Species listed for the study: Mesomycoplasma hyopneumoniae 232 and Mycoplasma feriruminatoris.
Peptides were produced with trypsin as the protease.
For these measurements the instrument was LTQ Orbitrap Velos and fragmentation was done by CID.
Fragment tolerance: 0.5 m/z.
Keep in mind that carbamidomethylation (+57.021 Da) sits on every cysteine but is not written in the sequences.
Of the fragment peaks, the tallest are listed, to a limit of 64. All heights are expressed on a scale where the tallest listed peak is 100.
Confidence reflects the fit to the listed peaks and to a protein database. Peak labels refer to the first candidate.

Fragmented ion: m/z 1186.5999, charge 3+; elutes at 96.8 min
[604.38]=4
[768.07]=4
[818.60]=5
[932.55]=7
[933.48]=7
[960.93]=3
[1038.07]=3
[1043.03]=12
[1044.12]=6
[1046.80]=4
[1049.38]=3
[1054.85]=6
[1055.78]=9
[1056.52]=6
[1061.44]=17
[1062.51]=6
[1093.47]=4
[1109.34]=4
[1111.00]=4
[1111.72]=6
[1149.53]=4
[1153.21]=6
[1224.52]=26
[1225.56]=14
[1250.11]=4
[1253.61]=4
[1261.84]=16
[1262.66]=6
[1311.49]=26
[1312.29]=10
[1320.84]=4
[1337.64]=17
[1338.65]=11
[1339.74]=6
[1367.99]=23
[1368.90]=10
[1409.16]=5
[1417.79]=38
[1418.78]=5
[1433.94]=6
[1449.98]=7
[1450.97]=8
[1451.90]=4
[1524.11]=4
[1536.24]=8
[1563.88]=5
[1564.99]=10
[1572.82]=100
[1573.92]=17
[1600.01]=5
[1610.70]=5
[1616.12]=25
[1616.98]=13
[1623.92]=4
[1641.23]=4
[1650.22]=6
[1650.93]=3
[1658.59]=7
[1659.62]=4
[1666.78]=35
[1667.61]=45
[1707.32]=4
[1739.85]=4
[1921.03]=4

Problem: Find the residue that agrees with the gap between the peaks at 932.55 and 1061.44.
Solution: The two peaks differ by 128.89; this matches glutamate (E), residue mass 129.04.

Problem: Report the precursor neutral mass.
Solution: With 1.00728 as the proton mass, (m/z − 1.00728) × 3 = 3556.778 Da.

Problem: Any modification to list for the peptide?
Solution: No, none.

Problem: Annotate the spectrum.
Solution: 604.38 y5, 818.60 y7, 932.55 y8, 1055.78 y18++, 1061.44 y9, 1062.51 y9 M+1, 1224.52 y10, 1225.56 y10 M+1, 1261.84 y21++, 1311.49 y22++, 1320.84 b12, 1337.64 y11, 1338.65 y11 M+1, 1367.99 y23++, 1600.01 b28++, 1610.70 y13, 1616.12 y28++, 1666.78 y29++

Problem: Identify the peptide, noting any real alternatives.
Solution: ILTSPNVVIVFHQPNCGACILYENTIDEVNK - near certain, 99%

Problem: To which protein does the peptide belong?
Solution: Thioredoxin (trxA, Q600Q8, Mesomycoplasma hyopneumoniae), residues 16 to 46.